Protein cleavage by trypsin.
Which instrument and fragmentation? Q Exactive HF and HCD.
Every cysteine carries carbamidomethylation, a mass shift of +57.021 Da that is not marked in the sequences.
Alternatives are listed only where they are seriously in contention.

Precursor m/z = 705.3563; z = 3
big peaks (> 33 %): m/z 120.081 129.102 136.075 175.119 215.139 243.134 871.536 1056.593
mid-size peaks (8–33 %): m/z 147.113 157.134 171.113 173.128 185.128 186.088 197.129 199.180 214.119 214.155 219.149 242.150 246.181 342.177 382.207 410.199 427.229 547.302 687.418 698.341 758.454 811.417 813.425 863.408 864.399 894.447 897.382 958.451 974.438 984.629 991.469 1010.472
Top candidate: VNQIGSLTETLN(+0.98)AIEM(+15.99)AHR
Chance of being right: 30%
Neutral mass: 2113.047 Da
Peak labels: y1 = 175.119, b3 = 342.177, b2 = 214.119, y8 = 958.451, y8-CH4SO = 894.447